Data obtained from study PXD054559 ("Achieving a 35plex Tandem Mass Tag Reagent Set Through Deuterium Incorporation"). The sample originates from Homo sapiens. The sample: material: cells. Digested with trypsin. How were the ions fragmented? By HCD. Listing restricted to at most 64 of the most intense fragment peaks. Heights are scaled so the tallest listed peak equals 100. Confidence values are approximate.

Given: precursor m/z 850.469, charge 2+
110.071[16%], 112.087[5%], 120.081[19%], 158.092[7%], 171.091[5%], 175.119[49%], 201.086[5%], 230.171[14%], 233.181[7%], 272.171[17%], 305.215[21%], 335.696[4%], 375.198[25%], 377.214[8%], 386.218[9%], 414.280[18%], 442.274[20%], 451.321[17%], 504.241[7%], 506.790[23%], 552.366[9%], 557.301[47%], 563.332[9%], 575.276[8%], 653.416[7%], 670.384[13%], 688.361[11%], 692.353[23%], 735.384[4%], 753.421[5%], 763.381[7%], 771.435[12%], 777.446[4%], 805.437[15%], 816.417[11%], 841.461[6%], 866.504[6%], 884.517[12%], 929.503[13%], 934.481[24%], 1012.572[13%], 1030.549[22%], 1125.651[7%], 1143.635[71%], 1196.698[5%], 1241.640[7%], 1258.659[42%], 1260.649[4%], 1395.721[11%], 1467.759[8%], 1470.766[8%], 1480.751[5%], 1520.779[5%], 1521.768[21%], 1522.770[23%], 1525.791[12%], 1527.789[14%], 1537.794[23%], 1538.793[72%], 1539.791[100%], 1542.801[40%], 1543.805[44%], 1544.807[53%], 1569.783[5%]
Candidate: [+304.2071]-HDITLQLAEAER [confident]
Mods: a TMTpro tag on the N-terminus; Molecular formula: C67[13C]7H123N19[15N]2O24; Calculated mass: 1698.9225 Da; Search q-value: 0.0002; Protein match: Leucine zipper protein 1 (LUZP1, Q86V48); Species: Homo sapiens; Neutral mass: 1698.923 Da; Residues the ladder does not order: A10-E11
Fragment ions: y1 175.12; y3 375.20; y4 504.24; y5 575.28; y6 688.36; y7 816.42; y8 929.50; y9 1030.55; y10 1143.64; y11 1258.66; b1 442.27; b2 557.30; b3 670.38; b4 771.44; b5 884.52; b6 1012.57; b6++ 506.79; b7 1125.65; b7++ 563.33; b8 1196.70; y1-NH3 158.09; y11-NH3 1241.64; b4-H2O 753.42; b5-H2O 866.50; a1 414.28; precursor-H2O++ 841.46; int AE 201.09; immonium H 110.07; immonium R-NH3 112.09; intact tag 305.22